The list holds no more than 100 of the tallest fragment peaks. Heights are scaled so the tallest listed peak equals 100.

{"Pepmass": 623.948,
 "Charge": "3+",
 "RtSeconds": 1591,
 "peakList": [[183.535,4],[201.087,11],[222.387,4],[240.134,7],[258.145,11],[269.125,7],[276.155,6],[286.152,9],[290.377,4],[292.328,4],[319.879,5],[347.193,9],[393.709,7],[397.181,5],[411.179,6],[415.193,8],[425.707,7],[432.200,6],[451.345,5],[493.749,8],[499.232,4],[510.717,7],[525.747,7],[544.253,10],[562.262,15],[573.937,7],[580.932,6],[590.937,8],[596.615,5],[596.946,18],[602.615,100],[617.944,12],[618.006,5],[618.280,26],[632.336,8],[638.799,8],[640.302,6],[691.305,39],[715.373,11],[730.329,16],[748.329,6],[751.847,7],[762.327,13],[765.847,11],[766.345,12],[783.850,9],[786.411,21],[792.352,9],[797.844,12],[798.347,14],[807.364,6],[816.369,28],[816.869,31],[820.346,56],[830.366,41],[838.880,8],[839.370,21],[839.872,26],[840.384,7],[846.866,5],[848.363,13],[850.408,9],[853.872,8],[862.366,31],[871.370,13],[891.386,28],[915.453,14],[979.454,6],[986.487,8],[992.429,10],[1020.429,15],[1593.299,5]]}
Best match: EREFEEAEAM[Oxidation]REAEK (prob. 99%)
Calculated mass: 1868.8211 Da | Matched intensity: 59% | Protein match: Translation initiation factor IF-2 (infB, Q8KFT1) | Protein's organism: Chlorobaculum tepidum | Neutral mass: 1868.822 Da
Peak assignments: 276.16 (y2); 347.19 (y3); 632.34 (y5); 850.41 (y7); 425.71 (y7(2+)); 979.45 (y8); 525.75 (y9(2+)); 580.93 (y14(3+)); 286.15 (b2); 415.19 (b3); 562.26 (b4); 691.31 (b5); 820.35 (b6); 891.39 (b7); 1020.43 (b8); 510.72 (b8(2+)); 762.33 (b12(2+)); 797.84 (b13(2+)); 862.37 (b14(2+)); 258.15 (y2-H2O); 715.37 (y6-CH4SO); 786.41 (y7-CH4SO); 393.71 (y7-CH4SO(2+)); 915.45 (y8-CH4SO); 986.49 (y9-CH4SO); 493.75 (y9-CH4SO(2+)); 269.13 (b2-NH3); 397.18 (b3-H2O); 544.25 (b4-H2O); 792.35 (a6); 992.43 (a8); 602.62 (precursor-CH4SO(3+)); 617.94 (precursor-H2O(3+)); 618.28 (precursor-H2O(3+) 13C); 798.35 (b13(2+) 13C)

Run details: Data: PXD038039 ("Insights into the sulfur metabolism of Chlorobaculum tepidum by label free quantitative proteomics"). Organism of origin: Chlorobaculum tepidum TLS. Experimental condition: material: extracellular sulfur globules; time: 40 hours post incubation. enzyme=trypsin. Fragmentation was done with HCD.